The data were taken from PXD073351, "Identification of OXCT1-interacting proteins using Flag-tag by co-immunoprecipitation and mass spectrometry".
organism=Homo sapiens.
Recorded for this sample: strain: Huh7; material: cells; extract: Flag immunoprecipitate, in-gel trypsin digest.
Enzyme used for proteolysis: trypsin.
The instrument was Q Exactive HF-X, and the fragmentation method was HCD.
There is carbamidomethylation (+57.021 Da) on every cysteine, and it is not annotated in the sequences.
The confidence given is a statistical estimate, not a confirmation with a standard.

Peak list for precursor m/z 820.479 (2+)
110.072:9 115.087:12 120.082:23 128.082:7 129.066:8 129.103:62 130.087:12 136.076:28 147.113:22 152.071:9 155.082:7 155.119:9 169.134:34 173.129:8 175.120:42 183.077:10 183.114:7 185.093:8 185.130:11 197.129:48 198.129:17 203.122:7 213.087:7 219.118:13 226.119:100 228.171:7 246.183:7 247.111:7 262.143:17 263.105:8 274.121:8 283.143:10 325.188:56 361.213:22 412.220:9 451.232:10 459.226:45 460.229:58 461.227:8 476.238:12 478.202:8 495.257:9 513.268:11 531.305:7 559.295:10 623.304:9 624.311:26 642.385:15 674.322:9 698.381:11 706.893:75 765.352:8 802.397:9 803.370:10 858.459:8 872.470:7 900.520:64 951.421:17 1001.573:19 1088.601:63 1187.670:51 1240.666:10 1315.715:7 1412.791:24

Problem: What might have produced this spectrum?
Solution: KVPQVSTPTLVEVSR
ID confidence: very high, 99%

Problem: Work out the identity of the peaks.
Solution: 175.120 = y1, 900.520 = y8, 1001.573 = y9, 1088.601 = y10, 1187.670 = y11, 1412.791 = y13, 706.893 = y13²⁺, 228.171 = b2, 698.381 = y13-NH3²⁺, 325.188 = int. VPQ, 412.220 = int. PQVS, 513.268 = int. PQVST

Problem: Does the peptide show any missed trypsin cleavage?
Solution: 1, on the C-terminal side of K1.

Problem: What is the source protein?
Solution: Albumin (ALB, P02768), residues 438 to 452 (not unique: other genes encoding it, 1).